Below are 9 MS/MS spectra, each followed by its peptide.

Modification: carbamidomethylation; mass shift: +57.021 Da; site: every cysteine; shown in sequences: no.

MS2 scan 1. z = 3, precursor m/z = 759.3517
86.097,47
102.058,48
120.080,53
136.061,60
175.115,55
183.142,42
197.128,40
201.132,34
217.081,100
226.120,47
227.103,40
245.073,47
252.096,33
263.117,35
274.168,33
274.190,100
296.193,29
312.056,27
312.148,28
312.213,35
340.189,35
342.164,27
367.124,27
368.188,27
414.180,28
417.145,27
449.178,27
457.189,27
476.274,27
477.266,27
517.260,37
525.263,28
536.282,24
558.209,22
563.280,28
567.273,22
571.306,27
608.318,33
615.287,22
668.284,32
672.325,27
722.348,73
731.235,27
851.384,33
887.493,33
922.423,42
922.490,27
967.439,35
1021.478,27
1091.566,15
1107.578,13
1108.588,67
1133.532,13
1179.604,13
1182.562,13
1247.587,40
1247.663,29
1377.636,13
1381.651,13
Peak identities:
y2: 274.190
y4: 536.282
y6: 722.348
y7: 851.384
y8: 922.423
y9: 1021.478
y11: 1247.587
b2: 245.073
y10-NH3: 1133.532
y11-H2O^2: 615.287
a2: 217.081
int. PLEQG: 525.263
immonium L/I: 86.097
immonium F: 120.080
Ranking:
* DELPLEQGM[+15.9949]PEVAEGEFDVR (confidence 90%)
Cleavages seen: 8 of 19

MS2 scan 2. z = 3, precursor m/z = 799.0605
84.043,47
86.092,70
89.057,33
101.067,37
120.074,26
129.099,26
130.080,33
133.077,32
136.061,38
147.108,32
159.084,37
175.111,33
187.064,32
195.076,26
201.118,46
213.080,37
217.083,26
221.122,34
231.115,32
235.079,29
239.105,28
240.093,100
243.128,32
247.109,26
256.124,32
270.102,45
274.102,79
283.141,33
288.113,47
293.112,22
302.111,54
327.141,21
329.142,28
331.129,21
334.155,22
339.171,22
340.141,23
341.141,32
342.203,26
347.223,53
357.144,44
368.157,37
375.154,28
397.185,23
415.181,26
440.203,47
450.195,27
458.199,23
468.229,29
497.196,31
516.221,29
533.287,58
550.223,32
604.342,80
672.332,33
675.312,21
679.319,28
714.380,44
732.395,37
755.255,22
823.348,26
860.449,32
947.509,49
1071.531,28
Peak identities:
y3: 347.223
y5: 533.287
y7: 732.395
y8: 860.449
b3: 274.102
b4: 375.154
y7-H2O: 714.380
y11-H2O: 1071.531
b4-H2O: 357.144
immonium E-H2O: 84.043
Ranking:
* SGETFWDLLEQAASQQAGETVK (confidence 90%)
Cleavages seen: 6 of 21

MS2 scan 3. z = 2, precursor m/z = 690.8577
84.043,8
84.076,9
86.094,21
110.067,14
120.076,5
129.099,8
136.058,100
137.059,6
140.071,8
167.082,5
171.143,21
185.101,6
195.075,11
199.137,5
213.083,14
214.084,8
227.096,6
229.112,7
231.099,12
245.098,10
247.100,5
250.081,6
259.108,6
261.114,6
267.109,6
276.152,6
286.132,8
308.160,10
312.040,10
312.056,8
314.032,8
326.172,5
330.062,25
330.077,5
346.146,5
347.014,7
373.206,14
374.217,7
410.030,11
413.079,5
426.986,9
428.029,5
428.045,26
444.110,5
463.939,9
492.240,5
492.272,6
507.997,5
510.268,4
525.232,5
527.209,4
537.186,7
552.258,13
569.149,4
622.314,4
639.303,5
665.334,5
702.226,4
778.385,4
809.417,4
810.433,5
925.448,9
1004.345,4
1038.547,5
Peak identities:
y2: 276.152
y3: 373.206
y4: 510.268
y5: 639.303
y7: 809.417
b2: 231.099
b2-H2O: 213.083
b3-H2O: 326.172
immonium E-H2O: 84.043
immonium L/I: 86.094
Ranking:
* ETLLDAVEHPEK (confidence 90%)
Cleavages seen: 6 of 11

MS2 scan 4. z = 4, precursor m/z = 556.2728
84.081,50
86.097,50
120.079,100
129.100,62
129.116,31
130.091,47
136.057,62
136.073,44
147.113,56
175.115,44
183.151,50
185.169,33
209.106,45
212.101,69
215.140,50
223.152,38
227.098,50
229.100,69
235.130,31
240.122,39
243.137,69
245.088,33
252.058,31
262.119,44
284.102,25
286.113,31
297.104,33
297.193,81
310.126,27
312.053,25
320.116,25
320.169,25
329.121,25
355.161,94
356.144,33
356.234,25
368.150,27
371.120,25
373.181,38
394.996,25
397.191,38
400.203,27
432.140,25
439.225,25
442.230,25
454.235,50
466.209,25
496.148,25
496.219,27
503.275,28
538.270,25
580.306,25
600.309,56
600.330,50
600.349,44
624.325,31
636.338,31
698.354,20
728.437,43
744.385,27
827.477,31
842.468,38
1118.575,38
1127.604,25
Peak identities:
y1: 147.113
y4: 503.275
y5: 600.330
y7: 842.468
y9: 1118.575
b3: 286.113
y1-H2O: 129.100
y4-H2O^2: 243.137
immonium K-NH3: 84.081
immonium L/I: 86.097
immonium F: 120.079
Ranking:
* NNGFDGTDAVLEFNKPEQVK (confidence 90%)
Cleavages seen: 6 of 19

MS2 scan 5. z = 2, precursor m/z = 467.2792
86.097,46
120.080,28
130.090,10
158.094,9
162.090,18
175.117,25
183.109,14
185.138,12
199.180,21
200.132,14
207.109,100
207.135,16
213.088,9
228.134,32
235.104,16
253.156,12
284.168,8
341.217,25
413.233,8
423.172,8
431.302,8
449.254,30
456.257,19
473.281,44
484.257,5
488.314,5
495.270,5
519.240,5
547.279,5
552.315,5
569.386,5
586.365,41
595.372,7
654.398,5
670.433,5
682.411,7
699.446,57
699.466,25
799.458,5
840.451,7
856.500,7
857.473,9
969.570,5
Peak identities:
y1: 175.117
y4: 473.281
y5: 586.365
y6: 699.446
b2: 235.104
y1-NH3: 158.094
y4-NH3: 456.257
a2: 207.109
int. LN: 228.134
int. LLN: 341.217
immonium L/I: 86.097
immonium F: 120.080
Ranking:
* SFLLNLAR (confidence 99%)
Cleavages seen: 4 of 7

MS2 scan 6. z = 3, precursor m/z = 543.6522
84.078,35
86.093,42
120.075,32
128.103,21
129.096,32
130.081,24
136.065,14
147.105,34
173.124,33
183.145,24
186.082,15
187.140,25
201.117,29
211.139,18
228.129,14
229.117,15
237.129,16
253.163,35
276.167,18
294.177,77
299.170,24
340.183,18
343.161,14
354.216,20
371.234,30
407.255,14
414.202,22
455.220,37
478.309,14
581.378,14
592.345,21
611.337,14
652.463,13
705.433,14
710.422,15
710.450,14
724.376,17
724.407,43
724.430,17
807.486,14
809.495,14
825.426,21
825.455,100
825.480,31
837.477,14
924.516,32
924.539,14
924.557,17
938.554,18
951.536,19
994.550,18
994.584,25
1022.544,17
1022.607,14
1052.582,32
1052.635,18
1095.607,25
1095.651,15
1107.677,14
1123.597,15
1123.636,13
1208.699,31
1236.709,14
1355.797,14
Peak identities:
y2: 294.177
y4: 478.309
y5: 592.345
y6: 705.433
b7: 809.495
b8: 924.516
Ranking:
* VTLRPLEDINAIFK (confidence 90%)
Cleavages seen: 5 of 13

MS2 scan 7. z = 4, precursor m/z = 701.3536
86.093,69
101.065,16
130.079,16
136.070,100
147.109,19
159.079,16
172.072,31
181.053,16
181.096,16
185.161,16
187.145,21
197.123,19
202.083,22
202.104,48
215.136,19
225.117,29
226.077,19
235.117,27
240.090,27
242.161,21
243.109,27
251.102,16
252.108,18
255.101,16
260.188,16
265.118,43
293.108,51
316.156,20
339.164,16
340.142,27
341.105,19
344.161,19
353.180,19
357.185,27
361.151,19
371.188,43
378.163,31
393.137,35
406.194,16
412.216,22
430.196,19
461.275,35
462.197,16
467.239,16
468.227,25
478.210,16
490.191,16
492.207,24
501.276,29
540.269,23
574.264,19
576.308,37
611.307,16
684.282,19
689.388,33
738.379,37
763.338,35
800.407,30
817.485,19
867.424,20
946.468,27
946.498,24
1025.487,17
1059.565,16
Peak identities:
y4: 461.275
y5: 576.308
y6: 689.388
y8: 946.498
y9: 1059.565
b2: 293.108
b3: 406.194
b6: 763.338
y7-NH3: 800.407
a2: 265.118
Ranking:
* YELQNDYVVLTGNAYLEQLDSNIK (confidence 90%)
Cleavages seen: 8 of 23

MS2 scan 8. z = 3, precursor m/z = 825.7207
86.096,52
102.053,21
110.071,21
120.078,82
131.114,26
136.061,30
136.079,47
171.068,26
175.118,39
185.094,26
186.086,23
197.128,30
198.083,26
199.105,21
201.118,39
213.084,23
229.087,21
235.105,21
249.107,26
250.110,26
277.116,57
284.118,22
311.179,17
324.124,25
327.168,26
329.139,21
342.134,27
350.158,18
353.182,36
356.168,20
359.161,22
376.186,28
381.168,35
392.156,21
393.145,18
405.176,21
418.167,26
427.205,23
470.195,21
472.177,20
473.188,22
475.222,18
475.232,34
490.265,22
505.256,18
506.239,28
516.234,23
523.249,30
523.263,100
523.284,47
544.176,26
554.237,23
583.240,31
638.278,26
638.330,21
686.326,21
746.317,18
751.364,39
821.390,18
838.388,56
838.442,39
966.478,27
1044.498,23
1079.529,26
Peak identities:
y1: 175.118
y4: 523.263
y5: 638.278
y6: 751.364
y6^2: 376.186
y7: 838.388
y8: 966.478
y9: 1079.529
y3-NH3: 359.161
y4-H2O: 505.256
y4-NH3: 506.239
y7-NH3: 821.390
y8-NH3^2: 475.222
b2-H2O: 213.084
b3-H2O: 284.118
b5-NH3: 470.195
b6-H2O: 583.240
b7-H2O: 746.317
a1: 102.053
immonium L/I: 86.096
immonium F: 120.078
Ranking:
* ETAANNYDLGAFELQSLDFSNR (confidence 90%)
Cleavages seen: 7 of 21

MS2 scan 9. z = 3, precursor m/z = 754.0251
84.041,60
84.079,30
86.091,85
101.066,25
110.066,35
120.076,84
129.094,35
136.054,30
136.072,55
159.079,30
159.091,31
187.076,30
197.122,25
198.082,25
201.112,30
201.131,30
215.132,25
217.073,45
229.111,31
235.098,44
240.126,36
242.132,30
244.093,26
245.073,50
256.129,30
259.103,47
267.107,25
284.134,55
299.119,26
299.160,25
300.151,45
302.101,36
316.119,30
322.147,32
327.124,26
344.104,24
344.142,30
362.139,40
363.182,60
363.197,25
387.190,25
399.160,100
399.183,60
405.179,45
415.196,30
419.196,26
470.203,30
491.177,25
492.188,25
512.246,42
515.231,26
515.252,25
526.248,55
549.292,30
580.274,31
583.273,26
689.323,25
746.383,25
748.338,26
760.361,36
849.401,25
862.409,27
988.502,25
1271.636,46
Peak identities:
y3: 363.182
y4: 526.248
y5: 689.323
y6: 760.361
b4: 405.179
prec-NH3^3: 748.338
immonium W: 159.091
Ranking:
* AEFGVDELQPWDIAYYSEK (confidence 90%)
Cleavages seen: 5 of 18

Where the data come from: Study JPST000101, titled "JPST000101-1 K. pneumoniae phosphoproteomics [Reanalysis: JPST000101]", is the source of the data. The material is from Klebsiella pneumoniae. Peptides were produced with trypsin as the protease. Instrument for these spectra: TripleTOF 5600.